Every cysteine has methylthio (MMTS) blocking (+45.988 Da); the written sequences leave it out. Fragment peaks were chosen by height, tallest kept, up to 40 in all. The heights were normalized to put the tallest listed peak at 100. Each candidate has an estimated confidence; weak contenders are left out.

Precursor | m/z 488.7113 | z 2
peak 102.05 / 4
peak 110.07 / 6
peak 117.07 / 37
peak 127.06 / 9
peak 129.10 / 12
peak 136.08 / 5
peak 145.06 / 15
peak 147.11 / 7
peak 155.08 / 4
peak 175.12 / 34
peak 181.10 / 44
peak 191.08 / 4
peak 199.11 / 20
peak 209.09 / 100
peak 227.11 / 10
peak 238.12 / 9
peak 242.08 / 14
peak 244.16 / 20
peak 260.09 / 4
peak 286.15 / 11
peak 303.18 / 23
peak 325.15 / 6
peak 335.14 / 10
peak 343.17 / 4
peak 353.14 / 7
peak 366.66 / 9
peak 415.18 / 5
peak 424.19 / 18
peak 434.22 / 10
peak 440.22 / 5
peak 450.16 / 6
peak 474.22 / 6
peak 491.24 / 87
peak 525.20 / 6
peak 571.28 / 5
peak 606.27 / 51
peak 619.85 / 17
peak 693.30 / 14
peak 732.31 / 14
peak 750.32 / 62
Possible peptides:
1. GSGDEPMQR (probable)
Modified residues: none | Elemental formula: C37H61N13O16S | Calculated mass: 975.4080 Da | Explained intensity: 18% | Bonds covered: 4 of 8 | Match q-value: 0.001 | Species: Gallus gallus | Measured neutral mass: 975.408 Da | Residues whose order the peaks leave open: G1-S2, G3-P6
Annotated peaks:
a2	117.07
b2	145.06
y1	175.12
y2-17	286.15
y2	303.18
y3	434.22
b6-18	525.20

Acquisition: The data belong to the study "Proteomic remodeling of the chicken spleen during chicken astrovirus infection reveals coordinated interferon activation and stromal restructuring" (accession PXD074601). The sample analysed here came from Gallus gallus. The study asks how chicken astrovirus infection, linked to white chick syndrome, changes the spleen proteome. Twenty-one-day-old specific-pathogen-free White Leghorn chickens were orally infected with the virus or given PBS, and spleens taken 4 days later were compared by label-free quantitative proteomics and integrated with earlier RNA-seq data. Conditions of this sample: strain: specific-pathogen-free White Leghorn; material: spleen; time: 4 days post-infection. Protein digestion was performed with trypsin. Measured on Q Exactive.